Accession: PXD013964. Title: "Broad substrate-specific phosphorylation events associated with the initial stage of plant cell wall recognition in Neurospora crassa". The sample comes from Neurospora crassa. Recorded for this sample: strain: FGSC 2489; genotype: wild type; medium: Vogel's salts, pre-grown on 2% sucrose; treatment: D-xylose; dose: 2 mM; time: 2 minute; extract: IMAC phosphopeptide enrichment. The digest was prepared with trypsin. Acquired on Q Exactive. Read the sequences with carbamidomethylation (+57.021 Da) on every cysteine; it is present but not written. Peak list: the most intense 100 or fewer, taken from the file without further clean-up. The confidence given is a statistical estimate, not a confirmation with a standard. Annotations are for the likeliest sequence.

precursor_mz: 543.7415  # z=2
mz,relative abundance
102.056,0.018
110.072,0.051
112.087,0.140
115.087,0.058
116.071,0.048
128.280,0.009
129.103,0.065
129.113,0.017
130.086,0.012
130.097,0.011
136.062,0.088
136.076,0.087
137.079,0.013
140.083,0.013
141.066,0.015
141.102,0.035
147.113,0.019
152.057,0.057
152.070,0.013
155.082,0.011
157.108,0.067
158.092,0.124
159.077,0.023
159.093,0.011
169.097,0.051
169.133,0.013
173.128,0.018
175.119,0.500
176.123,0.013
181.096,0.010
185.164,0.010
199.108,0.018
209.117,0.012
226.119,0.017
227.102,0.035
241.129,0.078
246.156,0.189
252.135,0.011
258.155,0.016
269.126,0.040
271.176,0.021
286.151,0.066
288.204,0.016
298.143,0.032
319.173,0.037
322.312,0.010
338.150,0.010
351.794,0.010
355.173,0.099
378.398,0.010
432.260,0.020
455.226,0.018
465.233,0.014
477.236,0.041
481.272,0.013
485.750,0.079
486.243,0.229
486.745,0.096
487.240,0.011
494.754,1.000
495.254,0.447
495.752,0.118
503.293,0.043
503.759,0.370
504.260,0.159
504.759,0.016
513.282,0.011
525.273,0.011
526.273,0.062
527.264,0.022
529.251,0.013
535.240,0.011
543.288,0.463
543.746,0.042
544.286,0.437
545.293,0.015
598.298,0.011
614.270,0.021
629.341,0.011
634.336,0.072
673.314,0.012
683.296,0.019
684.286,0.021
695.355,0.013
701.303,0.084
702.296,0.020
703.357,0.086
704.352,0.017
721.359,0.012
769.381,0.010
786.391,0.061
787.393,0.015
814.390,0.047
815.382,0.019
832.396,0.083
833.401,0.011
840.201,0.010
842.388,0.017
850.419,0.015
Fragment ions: y1 +R at 175.119 | y2 +L at 288.204 | y4 +GS at 432.260 | y5 +A at 503.293 | y6 +M at 634.336 | b2 +RE at 286.151 | y1-H2O at 157.108 | y1-NH3 at 158.092 | y2-NH3 at 271.176 | y7-H3PO4 at 703.357 | y8-H3PO4 at 832.396 | b2-NH3 at 269.126 | b3-H3PO4 at 355.173 | b6-H3PO4 at 614.270 | b7-H3PO4 at 701.303 | b8-H3PO4 at 814.390 | a1 at 129.113 | a2 at 258.155 | precursor-H3PO4++ at 494.754 | precursor++ at 543.746 | E immonium at 102.056 | R-NH3 immonium at 112.087 | y1 isotope at 176.123 | precursor-H3PO4++ isotope at 495.254 | precursor-H3PO4++ 2nd isotope at 495.752 | y8-H3PO4 isotope at 833.401
Potential peptides: {"RES[Phospho]MAGSLR": "very strong, 99%"}
Mods: phosphorylation on S3
Error: -0.4 ppm
Matched intensity: 47%
Backbone bonds with an ion: 6 of 8
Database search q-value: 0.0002
Organism: Neurospora crassa
Order not shown by the fragments: R1-E2, G6-S7